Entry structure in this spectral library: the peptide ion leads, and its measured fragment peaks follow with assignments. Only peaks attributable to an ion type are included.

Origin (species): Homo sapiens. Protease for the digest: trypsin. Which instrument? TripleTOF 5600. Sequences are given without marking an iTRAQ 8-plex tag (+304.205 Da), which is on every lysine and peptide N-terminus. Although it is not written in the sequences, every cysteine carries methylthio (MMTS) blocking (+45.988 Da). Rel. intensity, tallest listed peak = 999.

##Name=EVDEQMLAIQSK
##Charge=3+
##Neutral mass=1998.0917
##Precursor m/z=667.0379
idx,m/z,I,Annotation
1,104.053,177,imm M
2,305.212,143,cleaved tag
3,316.167,99,internal-MLA
4,324.704,117,y(3)-H2O(2+)
5,434.255,495,b(1)
6,451.315,479,y(1)
7,520.345,98,y(2)-H2O
8,533.317,372,b(2)
9,538.350,658,y(2)
10,648.359,566,b(3)
11,649.385,274,y(3)-NH3
12,777.380,244,b(4)
13,779.499,313,y(4)
14,850.532,260,y(5)
15,905.457,999,b(5)
16,963.597,59,y(6)
17,1036.490,627,b(6)
18,1220.599,78,b(8)
Estimated probability: 99%

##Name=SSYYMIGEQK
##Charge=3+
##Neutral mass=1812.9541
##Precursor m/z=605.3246
idx,m/z,I,Annotation
1,136.075,311,imm Y
2,305.209,269,cleaved tag
3,451.311,999,y(1)
4,479.277,150,b(2)
5,562.340,145,y(2)-NH3
6,579.384,208,y(2)
7,642.328,166,b(3)
8,765.433,229,y(4)
9,805.399,283,b(4)
10,936.444,290,b(5)
Estimated probability: 99%

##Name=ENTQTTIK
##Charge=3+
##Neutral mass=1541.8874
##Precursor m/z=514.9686
idx,m/z,I,Annotation
1,305.210,114,cleaved tag
2,406.264,53,a(1)
3,434.252,601,b(1)
4,451.316,999,y(1)
5,531.276,49,b(2)-NH3
6,548.296,514,b(2)
7,564.403,407,y(2)
8,621.345,56,a(3)
9,631.332,155,b(3)-H2O
10,649.341,170,b(3)
11,665.451,141,y(3)
12,766.492,149,y(4)
13,777.396,150,b(4)
14,860.436,66,b(5)-H2O
15,961.474,73,b(6)-H2O
Estimated probability: 99%

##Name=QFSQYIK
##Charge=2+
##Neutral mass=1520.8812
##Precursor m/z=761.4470
idx,m/z,I,Annotation
1,136.075,52,imm Y
2,433.277,126,b(1)
3,451.317,169,y(1)
4,552.345,31,a(2)
5,564.388,21,y(2)
6,580.333,73,b(2)
7,727.477,67,y(3)
8,855.517,21,y(4)
9,942.545,31,y(5)
10,958.504,83,b(5)
11,1071.617,21,y(6)-H2O
12,1089.616,95,y(6)
13,1521.879,999,prec
Estimated probability: 98%